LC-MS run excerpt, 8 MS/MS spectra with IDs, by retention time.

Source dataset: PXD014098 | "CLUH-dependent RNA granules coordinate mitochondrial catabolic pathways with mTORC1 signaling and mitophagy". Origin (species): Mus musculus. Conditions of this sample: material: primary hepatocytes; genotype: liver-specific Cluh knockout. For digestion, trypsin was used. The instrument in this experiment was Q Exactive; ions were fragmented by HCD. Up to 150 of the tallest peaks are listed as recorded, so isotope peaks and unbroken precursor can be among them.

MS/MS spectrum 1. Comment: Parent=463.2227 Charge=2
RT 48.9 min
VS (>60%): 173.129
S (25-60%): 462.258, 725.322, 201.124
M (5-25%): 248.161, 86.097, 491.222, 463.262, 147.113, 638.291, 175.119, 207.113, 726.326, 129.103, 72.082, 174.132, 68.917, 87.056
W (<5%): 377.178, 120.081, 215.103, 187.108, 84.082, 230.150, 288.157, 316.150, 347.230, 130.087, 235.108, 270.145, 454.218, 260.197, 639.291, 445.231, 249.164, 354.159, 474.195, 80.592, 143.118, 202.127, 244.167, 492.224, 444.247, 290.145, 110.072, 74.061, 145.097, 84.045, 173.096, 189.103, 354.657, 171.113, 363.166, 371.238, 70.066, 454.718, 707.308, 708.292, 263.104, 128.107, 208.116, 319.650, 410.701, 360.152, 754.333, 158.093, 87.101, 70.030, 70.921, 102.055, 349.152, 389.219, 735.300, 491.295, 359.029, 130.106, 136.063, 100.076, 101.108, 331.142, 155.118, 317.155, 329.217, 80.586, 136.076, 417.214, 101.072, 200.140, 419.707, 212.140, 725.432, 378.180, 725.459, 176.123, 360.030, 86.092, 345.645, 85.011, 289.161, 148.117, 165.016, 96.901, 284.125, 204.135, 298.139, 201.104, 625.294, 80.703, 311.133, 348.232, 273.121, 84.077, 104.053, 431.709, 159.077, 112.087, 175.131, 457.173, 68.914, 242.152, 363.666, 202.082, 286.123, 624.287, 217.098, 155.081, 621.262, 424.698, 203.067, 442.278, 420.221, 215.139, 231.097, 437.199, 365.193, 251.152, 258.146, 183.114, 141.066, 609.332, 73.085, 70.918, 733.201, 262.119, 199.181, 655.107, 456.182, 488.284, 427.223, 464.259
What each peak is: y1 at 175.119, y2 at 290.145, y3 at 377.178, y4 at 491.222, y5 at 638.291, y5++ at 319.650, y6 at 725.322, y6++ at 363.166, y7++ at 419.707, b2 at 201.124, b3 at 288.157, y1-NH3 at 158.093, y2-NH3 at 273.121, y3-NH3 at 360.152, y4-NH3 at 474.195, y5-NH3 at 621.262, y5-NH3++ at 311.133, y6-H2O at 707.308, y6-NH3 at 708.292, y6-H2O++ at 354.159, y7-H2O++ at 410.701, b2-H2O at 183.114, b3-H2O at 270.145, b4-H2O at 417.214, a2 at 173.129, prec-H2O++ at 454.218, int NS at 202.082, int SD at 203.067, int SF-CO at 207.113, int SF-H2O at 217.098, int SF at 235.108, int FN at 262.119, int SFN-H2O at 331.142, int SFN at 349.152, imm. L/I at 86.097, imm. N at 87.056, imm. R-NH3 at 112.087, imm. F at 120.081, imm. L/I M+1 at 87.101, a2 M+1 at 174.132, y1 M+1 at 176.123, b2 M+1 at 202.127, int SF-CO M+1 at 208.116, b3 M+1 at 289.161, y6-H2O++ M+1 at 354.657, y6++ M+1 at 363.666, y3 M+1 at 378.180, prec-H2O++ M+1 at 454.718, y4 M+1 at 492.224, y5 M+1 at 639.291, y6 M+1 at 726.326
Putative IDs:
  SLSFNSDR (high)
Bond coverage: 7 of 7

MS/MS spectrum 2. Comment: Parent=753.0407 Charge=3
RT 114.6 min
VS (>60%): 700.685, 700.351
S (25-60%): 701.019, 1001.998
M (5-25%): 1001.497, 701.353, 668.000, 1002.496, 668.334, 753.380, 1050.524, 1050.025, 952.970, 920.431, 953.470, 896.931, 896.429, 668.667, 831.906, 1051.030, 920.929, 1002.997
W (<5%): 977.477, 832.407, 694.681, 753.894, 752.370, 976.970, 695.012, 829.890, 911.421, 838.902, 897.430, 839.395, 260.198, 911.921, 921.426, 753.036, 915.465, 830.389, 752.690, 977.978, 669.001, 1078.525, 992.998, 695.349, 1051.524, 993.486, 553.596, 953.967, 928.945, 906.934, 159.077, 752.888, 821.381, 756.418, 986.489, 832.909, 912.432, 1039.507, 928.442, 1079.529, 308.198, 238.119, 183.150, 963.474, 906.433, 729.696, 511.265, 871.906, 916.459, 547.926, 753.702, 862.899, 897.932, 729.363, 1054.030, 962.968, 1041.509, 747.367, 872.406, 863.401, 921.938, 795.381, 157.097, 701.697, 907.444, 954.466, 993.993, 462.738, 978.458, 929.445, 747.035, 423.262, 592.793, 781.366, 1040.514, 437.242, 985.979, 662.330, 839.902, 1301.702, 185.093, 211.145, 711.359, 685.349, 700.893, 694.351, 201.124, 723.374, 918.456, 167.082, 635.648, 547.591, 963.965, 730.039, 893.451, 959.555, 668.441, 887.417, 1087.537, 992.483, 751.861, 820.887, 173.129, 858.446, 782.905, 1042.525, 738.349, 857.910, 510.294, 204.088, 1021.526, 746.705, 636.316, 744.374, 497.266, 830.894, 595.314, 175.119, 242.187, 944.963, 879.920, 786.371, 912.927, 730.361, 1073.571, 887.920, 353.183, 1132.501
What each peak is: y2 at 260.198, y3 at 423.262, y4 at 510.294, y7 at 858.446, y8 at 915.465, y9 at 1078.525, y14++ at 831.906, y15++ at 896.429, y16++ at 952.970, y17++ at 1001.497, y17+++ at 668.000, y18++ at 1050.025, y18+++ at 700.351, y19+++ at 729.363, b2 at 159.077, b4 at 353.183, b6 at 595.314, y2-H2O at 242.187, y15-H2O++ at 887.417, y18-NH3++ at 1041.509, b3-H2O at 238.119, prec-H2O+++ at 747.035, int SP-CO at 157.097, int SP-H2O at 167.082, int PL-CO at 183.150, int SP at 185.093, int PL at 211.145, int PPL at 308.198, int PPLE at 437.242, y17+++ M+1 at 668.334, y17+++ M+2 at 668.667, y17+++ M+3 at 669.001, y18+++ M+1 at 700.685, y18+++ M+2 at 701.019, y18+++ M+3 at 701.353, y19+++ M+1 at 729.696, prec-H2O+++ M+1 at 747.367, y14++ M+1 at 832.407, y14++ M+2 at 832.909, y15-H2O++ M+1 at 887.920, y15++ M+1 at 896.931, y15++ M+2 at 897.430, y15++ M+3 at 897.932, y16++ M+1 at 953.470, y16++ M+2 at 953.967, y16++ M+3 at 954.466, y17++ M+1 at 1001.998, y17++ M+2 at 1002.496, y17++ M+3 at 1002.997, y18++ M+1 at 1050.524, y18++ M+2 at 1051.030, y18++ M+3 at 1051.524, y9 M+1 at 1079.529
Putative IDs:
  ASPPLEGSRFHYGFNSSYLK (high)
Bond coverage: 12 of 19

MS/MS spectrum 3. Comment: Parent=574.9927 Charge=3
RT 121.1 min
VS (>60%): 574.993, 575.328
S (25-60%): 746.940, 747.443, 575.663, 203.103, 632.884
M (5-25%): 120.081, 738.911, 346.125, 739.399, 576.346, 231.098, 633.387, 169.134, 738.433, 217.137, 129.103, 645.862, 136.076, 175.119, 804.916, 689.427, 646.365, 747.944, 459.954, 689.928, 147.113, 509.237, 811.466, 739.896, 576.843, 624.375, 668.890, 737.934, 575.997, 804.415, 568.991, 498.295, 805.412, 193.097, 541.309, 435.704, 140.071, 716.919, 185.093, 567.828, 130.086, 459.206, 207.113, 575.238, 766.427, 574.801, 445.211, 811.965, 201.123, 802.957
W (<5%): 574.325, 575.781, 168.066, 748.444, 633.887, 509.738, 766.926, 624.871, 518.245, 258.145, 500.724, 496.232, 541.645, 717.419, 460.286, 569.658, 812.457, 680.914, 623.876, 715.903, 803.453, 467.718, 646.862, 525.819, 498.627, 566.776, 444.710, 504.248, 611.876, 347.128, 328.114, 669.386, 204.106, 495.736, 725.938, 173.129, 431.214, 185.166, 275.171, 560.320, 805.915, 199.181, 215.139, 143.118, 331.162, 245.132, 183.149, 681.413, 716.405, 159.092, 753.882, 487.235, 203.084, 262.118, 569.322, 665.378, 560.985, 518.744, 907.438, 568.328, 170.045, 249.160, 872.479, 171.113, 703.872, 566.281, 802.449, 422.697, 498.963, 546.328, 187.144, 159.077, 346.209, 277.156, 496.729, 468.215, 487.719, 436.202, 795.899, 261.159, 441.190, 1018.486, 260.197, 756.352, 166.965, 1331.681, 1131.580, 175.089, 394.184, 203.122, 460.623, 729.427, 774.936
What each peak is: y1 at 175.119, y8++ at 525.819, y10++ at 632.884, y11++ at 689.427, y11+++ at 459.954, y12++ at 746.940, y12+++ at 498.295, y13++ at 811.466, y13+++ at 541.309, b2 at 231.098, b3 at 346.125, b4 at 459.206, b13++ at 774.936, y9-NH3++ at 567.828, y10-H2O++ at 623.876, y10-NH3++ at 624.375, y11-NH3++ at 680.914, y12-H2O++ at 737.934, y12-NH3++ at 738.433, y13-H2O++ at 802.449, b3-H2O at 328.114, a2 at 203.103, a4 at 431.214, prec-H2O+++ at 568.991, prec+++ at 574.993, int IT-CO at 187.144, int IT at 215.139, a2 M+1 at 204.106, b3 M+1 at 347.128, y11+++ M+1 at 460.286, y11+++ M+2 at 460.623, y12+++ M+1 at 498.627, y12+++ M+2 at 498.963, y13+++ M+1 at 541.645, y9-NH3++ M+1 at 568.328, prec-H2O+++ M+1 at 569.322, prec+++ M+1 at 575.328, prec+++ M+2 at 575.663, prec+++ M+3 at 575.997, y10-NH3++ M+1 at 624.871, y10++ M+1 at 633.387, y10++ M+2 at 633.887, y11-NH3++ M+1 at 681.413, y11++ M+1 at 689.928, y12++ M+1 at 747.443, y12++ M+2 at 747.944, y12++ M+3 at 748.444, y13++ M+1 at 811.965
Putative IDs:
  TEDIITAIRHLRER (fairly high)
Bond coverage: 6 of 13

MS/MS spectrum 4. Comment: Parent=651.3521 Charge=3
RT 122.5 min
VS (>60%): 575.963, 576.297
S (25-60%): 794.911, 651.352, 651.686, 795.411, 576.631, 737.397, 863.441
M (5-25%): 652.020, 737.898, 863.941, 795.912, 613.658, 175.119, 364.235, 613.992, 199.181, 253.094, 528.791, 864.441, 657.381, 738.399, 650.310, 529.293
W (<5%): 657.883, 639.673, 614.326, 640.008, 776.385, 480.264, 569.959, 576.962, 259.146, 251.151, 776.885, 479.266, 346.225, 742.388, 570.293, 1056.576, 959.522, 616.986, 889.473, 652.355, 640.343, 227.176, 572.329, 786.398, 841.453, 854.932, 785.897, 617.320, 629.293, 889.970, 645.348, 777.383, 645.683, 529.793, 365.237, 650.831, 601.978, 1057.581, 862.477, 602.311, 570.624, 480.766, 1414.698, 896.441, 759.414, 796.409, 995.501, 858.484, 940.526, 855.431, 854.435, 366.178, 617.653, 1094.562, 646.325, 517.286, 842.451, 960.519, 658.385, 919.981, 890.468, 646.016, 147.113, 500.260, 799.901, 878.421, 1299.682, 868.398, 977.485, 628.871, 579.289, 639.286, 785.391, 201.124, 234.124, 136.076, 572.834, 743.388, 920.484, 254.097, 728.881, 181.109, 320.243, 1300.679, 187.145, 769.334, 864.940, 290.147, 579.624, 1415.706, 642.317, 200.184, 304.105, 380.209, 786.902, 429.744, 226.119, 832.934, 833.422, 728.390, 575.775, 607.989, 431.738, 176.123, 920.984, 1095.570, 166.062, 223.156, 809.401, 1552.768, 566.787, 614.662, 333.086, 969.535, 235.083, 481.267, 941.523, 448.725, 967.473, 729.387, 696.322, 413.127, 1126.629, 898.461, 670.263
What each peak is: y1 at 175.119, y2 at 290.147, y4 at 517.286, y4++ at 259.146, y5 at 646.325, y6 at 759.414, y6++ at 380.209, y7 at 858.484, y7++ at 429.744, y10++ at 572.329, y11++ at 628.871, y12++ at 657.381, y13++ at 737.397, y14++ at 794.911, y15++ at 863.441, y15+++ at 575.963, y16++ at 919.981, y16+++ at 613.658, b2 at 227.176, b3 at 364.235, b4 at 479.266, b7 at 809.401, b9 at 995.501, b10 at 1094.562, b16++ at 889.473, y4-NH3 at 500.260, y6-NH3 at 742.388, y7-NH3 at 841.453, y8-NH3 at 940.526, y10-NH3 at 1126.629, y13-H2O++ at 728.390, y13-NH3++ at 728.881, y14-NH3++ at 786.398, y15-H2O++ at 854.435, y15-NH3++ at 854.932, b3-H2O at 346.225, b8-H2O at 878.421, b9-H2O at 977.485, a2 at 199.181, prec-H2O+++ at 645.348, prec+++ at 651.352, int LS at 201.124, int LH-CO at 223.156, int LH at 251.151, int HD at 253.094, int DC(cam)G at 333.086, int LHD at 366.178, int HDC(cam) at 413.127, y1 M+1 at 176.123, a2 M+1 at 200.184, int HD M+1 at 254.097, b3 M+1 at 365.237, y10++ M+1 at 572.834, y15+++ M+1 at 576.297, y15+++ M+2 at 576.631, y15+++ M+3 at 576.962, y16+++ M+1 at 613.992, y16+++ M+2 at 614.326, y16+++ M+3 at 614.662, prec-H2O+++ M+1 at 645.683, prec-H2O+++ M+2 at 646.016, prec+++ M+1 at 651.686, prec+++ M+2 at 652.020, prec+++ M+3 at 652.355, y12++ M+1 at 657.883, y12++ M+2 at 658.385, y13-NH3++ M+1 at 729.387, y13++ M+1 at 737.898, y13++ M+2 at 738.399, y6-NH3 M+1 at 743.388, y14-NH3++ M+1 at 786.902, y14++ M+1 at 795.411, y14++ M+2 at 795.912, y14++ M+3 at 796.409, y7-NH3 M+1 at 842.451, y15-NH3++ M+1 at 855.431, y15++ M+1 at 863.941, y15++ M+2 at 864.441, y15++ M+3 at 864.940, b16++ M+1 at 889.970, b16++ M+2 at 890.468, y16++ M+1 at 920.484, y16++ M+2 at 920.984, y8-NH3 M+1 at 941.523, b10 M+1 at 1095.570
Putative IDs:
  LLHDC(cam)GLSVVVLEARDR (high)
Bond coverage: 14 of 16

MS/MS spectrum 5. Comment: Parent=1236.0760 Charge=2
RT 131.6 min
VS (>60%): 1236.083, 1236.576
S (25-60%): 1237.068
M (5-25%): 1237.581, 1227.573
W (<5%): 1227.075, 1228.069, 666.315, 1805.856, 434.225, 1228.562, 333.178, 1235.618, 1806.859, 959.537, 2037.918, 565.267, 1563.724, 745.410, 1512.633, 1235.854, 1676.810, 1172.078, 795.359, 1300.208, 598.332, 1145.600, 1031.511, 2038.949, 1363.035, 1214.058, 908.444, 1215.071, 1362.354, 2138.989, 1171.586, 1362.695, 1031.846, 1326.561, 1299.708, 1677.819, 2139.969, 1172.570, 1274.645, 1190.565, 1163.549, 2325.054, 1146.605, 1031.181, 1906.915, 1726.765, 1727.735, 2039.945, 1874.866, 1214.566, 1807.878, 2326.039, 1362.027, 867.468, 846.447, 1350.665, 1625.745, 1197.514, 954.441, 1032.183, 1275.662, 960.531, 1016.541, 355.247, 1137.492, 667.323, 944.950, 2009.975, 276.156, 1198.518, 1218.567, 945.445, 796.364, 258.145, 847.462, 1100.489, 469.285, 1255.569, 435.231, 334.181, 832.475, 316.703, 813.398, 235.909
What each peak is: y2 at 276.156, y3 at 333.178, y4 at 434.225, y5 at 565.267, y6 at 666.315, y7 at 795.359, y8 at 908.444, y10 at 1197.514, y11 at 1326.561, y13 at 1512.633, y15 at 1726.765, b3 at 355.247, b4 at 469.285, b5 at 598.332, b6 at 745.410, b7 at 846.447, b8 at 959.537, b9 at 1016.541, b10 at 1145.600, b11 at 1274.645, b13 at 1563.724, b14 at 1676.810, b15 at 1805.856, b16 at 1906.915, b17 at 2037.918, b18 at 2138.989, b20 at 2325.054, y2-H2O at 258.145, b16-H2O++ at 944.950, prec-H2O++ at 1227.075, prec++ at 1236.083, y3 M+1 at 334.181, y4 M+1 at 435.231, y6 M+1 at 667.323, y7 M+1 at 796.364, b16-H2O++ M+1 at 945.445, b10 M+1 at 1146.605, y10 M+1 at 1198.518, prec-H2O++ M+1 at 1227.573, prec-H2O++ M+2 at 1228.069, prec-H2O++ M+3 at 1228.562, prec++ M+1 at 1236.576, prec++ M+2 at 1237.068, b14 M+1 at 1677.819, b15 M+1 at 1806.859, b20 M+1 at 2326.039
Putative IDs:
  VVRNEFTLGEEC(cam)ELETMTGEK (high)
Bond coverage: 17 of 20

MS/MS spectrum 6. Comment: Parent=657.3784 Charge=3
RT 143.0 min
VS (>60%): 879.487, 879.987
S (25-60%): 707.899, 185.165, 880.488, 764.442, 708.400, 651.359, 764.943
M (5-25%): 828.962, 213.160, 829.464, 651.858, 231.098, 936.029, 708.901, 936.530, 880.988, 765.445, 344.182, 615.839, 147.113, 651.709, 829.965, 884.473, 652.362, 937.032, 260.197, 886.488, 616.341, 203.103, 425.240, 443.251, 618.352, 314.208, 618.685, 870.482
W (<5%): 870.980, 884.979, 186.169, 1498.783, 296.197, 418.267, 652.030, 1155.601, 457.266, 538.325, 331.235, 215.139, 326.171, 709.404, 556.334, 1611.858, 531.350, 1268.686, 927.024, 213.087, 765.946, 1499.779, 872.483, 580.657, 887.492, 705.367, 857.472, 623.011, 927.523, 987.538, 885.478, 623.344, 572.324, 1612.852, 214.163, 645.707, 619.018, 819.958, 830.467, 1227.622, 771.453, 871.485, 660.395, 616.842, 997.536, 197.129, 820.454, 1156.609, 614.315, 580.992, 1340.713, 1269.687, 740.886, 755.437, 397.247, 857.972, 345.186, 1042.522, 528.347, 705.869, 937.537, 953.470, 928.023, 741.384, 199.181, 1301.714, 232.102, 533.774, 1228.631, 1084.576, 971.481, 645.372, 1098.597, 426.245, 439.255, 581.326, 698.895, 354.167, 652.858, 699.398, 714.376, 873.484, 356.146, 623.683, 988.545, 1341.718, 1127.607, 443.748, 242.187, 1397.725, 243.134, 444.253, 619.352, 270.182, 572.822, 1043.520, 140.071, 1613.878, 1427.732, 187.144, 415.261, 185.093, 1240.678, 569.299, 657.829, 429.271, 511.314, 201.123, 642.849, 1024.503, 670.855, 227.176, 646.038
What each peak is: y1 at 147.113, y2 at 260.197, y3 at 331.235, y4 at 418.267, y5 at 531.350, y6 at 660.395, y8 at 886.488, y9 at 987.538, y10++ at 572.324, y11++ at 615.839, y12 at 1301.714, y12++ at 651.359, y13++ at 707.899, y14++ at 764.442, y15++ at 828.962, y16++ at 879.487, y17++ at 936.029, b2 at 213.160, b3 at 314.208, b4 at 443.251, b5 at 556.334, y2-H2O at 242.187, y4-NH3++ at 201.123, y12-NH3++ at 642.849, y13-H2O++ at 698.895, y14-H2O++ at 755.437, y15-H2O++ at 819.958, y16-H2O++ at 870.482, y17-H2O++ at 927.024, b3-H2O at 296.197, b4-H2O at 425.240, b5-H2O at 538.325, a2 at 185.165, prec-NH3+++ at 651.709, int LT-CO at 187.144, int LT-H2O at 197.129, int II-CO at 199.181, int TE-CO at 203.103, int TE-H2O at 213.087, int LT at 215.139, int II at 227.176, int TE at 231.098, int EI at 243.134, int LTE-H2O at 326.171, int LTE at 344.182, int SRT at 345.186, int PEE at 356.146, int LTEI at 457.266, a2 M+1 at 186.169, b2 M+1 at 214.163, int TE M+1 at 232.102, b4-H2O M+1 at 426.245, b4 M+1 at 444.253, y10++ M+1 at 572.822, y11++ M+1 at 616.341, y11++ M+2 at 616.842, y12++ M+1 at 651.858, y12++ M+2 at 652.362, y13-H2O++ M+1 at 699.398, y13++ M+1 at 708.400, y13++ M+2 at 708.901, y13++ M+3 at 709.404, y14++ M+1 at 764.943, y14++ M+2 at 765.445, y14++ M+3 at 765.946, y15-H2O++ M+1 at 820.454, y15++ M+1 at 829.464, y15++ M+2 at 829.965, y15++ M+3 at 830.467, y16-H2O++ M+1 at 870.980, y16-H2O++ M+2 at 871.485, y16++ M+1 at 879.987, y16++ M+2 at 880.488, y16++ M+3 at 880.988, y8 M+1 at 887.492, y17-H2O++ M+1 at 927.523, y17-H2O++ M+2 at 928.023, y17++ M+1 at 936.530, y17++ M+2 at 937.032, y17++ M+3 at 937.537, y9 M+1 at 988.545
Putative IDs:
  VLTEIIASRTPEELSAIK (high)
Bond coverage: 16 of 17

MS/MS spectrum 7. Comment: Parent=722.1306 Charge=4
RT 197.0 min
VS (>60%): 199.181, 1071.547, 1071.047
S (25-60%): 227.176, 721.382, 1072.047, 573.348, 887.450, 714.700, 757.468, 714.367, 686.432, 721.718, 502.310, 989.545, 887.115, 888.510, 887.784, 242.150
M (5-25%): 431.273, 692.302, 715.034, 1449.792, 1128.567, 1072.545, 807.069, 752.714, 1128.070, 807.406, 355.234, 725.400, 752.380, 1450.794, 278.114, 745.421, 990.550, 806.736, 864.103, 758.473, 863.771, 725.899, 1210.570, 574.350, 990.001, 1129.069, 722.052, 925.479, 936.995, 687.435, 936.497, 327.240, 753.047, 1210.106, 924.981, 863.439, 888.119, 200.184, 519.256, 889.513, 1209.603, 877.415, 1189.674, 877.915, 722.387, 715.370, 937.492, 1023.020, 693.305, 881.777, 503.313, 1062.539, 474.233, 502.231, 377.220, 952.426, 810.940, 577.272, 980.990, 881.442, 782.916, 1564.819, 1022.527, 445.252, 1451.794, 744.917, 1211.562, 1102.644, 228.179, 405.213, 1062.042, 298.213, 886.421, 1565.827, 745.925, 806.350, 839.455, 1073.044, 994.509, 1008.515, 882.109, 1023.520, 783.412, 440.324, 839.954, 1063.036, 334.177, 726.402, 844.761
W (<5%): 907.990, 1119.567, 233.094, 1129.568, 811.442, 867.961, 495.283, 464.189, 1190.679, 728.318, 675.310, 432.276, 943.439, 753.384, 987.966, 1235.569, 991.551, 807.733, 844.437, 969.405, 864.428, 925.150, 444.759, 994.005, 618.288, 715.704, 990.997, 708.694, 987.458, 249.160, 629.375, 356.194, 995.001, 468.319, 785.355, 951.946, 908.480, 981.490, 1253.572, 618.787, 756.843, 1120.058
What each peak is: y4 at 431.273, y5 at 502.310, y6 at 573.348, y7 at 686.432, y8 at 757.468, y9 at 888.510, y9++ at 444.759, y10++ at 495.283, y11 at 1102.644, y12 at 1189.674, y14 at 1449.792, y14++ at 725.400, y15 at 1564.819, y15++ at 782.916, y16++ at 839.455, y17++ at 907.990, y18++ at 936.497, y19++ at 994.005, y20++ at 1022.527, y21++ at 1071.047, y21+++ at 714.367, y22++ at 1128.070, y22+++ at 752.380, y23++ at 1209.603, y23+++ at 806.736, y24+++ at 844.437, y25+++ at 863.439, y26+++ at 887.115, b2 at 227.176, b3 at 298.213, b4 at 355.234, b5 at 468.319, b7 at 745.421, y21-H2O++ at 1062.042, a2 at 199.181, a4 at 327.240, a5 at 440.324, int TM at 233.094, int LAG at 242.150, int YN at 278.114, int GLY at 334.177, int AGLY at 405.213, int PGDGH at 464.189, int PGDGHI at 577.272, a2 M+1 at 200.184, b2 M+1 at 228.179, y4 M+1 at 432.276, y5 M+1 at 503.313, y6 M+1 at 574.350, y7 M+1 at 687.435, y21+++ M+1 at 714.700, y21+++ M+2 at 715.034, y21+++ M+3 at 715.370, y14++ M+1 at 725.899, y14++ M+2 at 726.402, y22+++ M+1 at 752.714, y22+++ M+2 at 753.047, y22+++ M+3 at 753.384, y8 M+1 at 758.473, y15++ M+1 at 783.412, y23+++ M+1 at 807.069, y23+++ M+2 at 807.406, y16++ M+1 at 839.954, y25+++ M+1 at 863.771, y25+++ M+2 at 864.103, y26+++ M+1 at 887.450, y26+++ M+2 at 887.784, y26+++ M+3 at 888.119, y9 M+1 at 889.513, y18++ M+1 at 936.995, y18++ M+2 at 937.492, y19++ M+1 at 994.509, y20++ M+1 at 1023.020, y20++ M+2 at 1023.520, y21-H2O++ M+1 at 1062.539, y21-H2O++ M+2 at 1063.036, y21++ M+1 at 1071.547, y21++ M+2 at 1072.047, y21++ M+3 at 1072.545, y22++ M+1 at 1128.567, y22++ M+2 at 1129.069, y22++ M+3 at 1129.568, y12 M+1 at 1190.679, y23++ M+1 at 1210.106, y14 M+1 at 1450.794, y14 M+2 at 1451.794, y15 M+1 at 1565.827
Putative IDs:
  ILAGLYNPGDGHIDPYSLTMALAAGARK (high)
Bond coverage: 22 of 27

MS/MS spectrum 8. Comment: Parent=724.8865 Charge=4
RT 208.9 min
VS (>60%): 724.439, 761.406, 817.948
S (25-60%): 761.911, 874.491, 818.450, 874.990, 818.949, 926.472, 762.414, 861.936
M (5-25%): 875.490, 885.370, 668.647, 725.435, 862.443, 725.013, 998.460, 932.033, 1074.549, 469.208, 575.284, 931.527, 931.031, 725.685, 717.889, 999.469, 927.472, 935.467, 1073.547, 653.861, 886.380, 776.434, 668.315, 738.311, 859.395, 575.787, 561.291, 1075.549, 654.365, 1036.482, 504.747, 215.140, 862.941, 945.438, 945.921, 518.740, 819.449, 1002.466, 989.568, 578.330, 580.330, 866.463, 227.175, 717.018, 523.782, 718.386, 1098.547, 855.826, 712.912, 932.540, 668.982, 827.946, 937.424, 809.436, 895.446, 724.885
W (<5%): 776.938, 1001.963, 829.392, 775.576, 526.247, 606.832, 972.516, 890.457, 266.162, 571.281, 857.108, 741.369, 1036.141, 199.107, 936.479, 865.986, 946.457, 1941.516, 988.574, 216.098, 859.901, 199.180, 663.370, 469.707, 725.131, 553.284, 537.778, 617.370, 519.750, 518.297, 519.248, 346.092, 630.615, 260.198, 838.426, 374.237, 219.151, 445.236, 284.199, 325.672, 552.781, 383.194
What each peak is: y8 at 890.457, y9++ at 523.782, y10++ at 580.330, y11++ at 653.861, y12++ at 717.889, y13++ at 761.406, y14++ at 817.948, y15++ at 874.491, y16++ at 931.031, b2 at 266.162, b7++ at 469.208, b8++ at 518.740, b9++ at 575.284, y14-NH3++ at 809.436, prec++++ at 724.885, int LL-CO at 199.180, int SQ at 216.098, int LL at 227.175, b7++ M+1 at 469.707, b9++ M+1 at 575.787, y11++ M+1 at 654.365, y12++ M+1 at 718.386, prec++++ M+1 at 725.131, y13++ M+1 at 761.911, y13++ M+2 at 762.414, y14++ M+1 at 818.450, y14++ M+2 at 818.949, y14++ M+3 at 819.449, y15++ M+1 at 874.990, y15++ M+2 at 875.490, y16++ M+1 at 931.527, y16++ M+2 at 932.033, y16++ M+3 at 932.540
Putative IDs:
  HKYTYEDVLLLSQFIRPYGGMLPR (fairly high)
Bond coverage: 11 of 23
Another precursor seems to contribute: ADHGDEIFLVFGYQFGNIK/3 at m/z 724.03, with y2 at 260.198, y5 at 578.330, b7 at 738.311, y8 at 926.472, b9 at 998.460, y9 at 1073.547